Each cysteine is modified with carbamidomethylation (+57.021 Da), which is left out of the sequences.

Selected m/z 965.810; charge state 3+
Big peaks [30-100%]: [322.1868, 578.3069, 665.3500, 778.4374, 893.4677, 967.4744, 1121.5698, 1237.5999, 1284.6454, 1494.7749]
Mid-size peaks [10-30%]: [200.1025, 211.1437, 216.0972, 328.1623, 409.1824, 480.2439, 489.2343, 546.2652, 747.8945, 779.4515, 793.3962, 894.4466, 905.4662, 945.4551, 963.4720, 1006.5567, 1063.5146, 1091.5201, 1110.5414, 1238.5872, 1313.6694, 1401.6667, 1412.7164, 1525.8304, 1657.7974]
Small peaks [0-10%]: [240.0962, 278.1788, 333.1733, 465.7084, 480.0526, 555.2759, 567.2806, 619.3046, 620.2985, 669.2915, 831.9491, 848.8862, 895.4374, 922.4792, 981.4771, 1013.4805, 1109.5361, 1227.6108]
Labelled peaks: 200.1025 is b2 | 211.1437 is internal PL | 216.0972 is internal SQ | 328.1623 is b3 | 333.1733 is y3 | 480.2439 is y4 | 489.2343 is internal PLYD | 546.2652 is b10-H2O²⁺ | 555.2759 is b10²⁺ | 578.3069 is b5 | 619.3046 is b11²⁺ | 665.3500 is y6 | 747.8945 is y13²⁺ | 778.4374 is y7 | 793.3962 is b7 | 893.4677 is y8 | 894.4466 is b8 | 963.4720 is b9-H2O | 981.4771 is b9 | 1006.5567 is y9 | 1091.5201 is b10-H2O | 1109.5361 is b10 | 1110.5414 is b10 iso1 | 1121.5698 is y10 | 1227.6108 is y21²⁺ | 1237.5999 is b11 | 1284.6454 is y11 | 1494.7749 is y13
Match: AQQIHSQTSQQYPLYDLDLGKFGEK picked at isotope +1 (60%) / AQQIHSQTSQQ(deam)YPLYDLDLGKFGEK (30%)
Deamidation and a 13C precursor both add about 1 Da.
Neutral mass: 2894.408 Da (M+1 peak)

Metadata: The material is from Homo sapiens. Sample conditions: material: lung tissue; clinical group: lung squamous cell carcinoma tumor; method: label-free LC-MS/MS, Q Exactive, basic reversed-phase fractionation; fraction: bRPLC fraction 03. Enzyme: trypsin. Tandem mass spectra were obtained by HCD.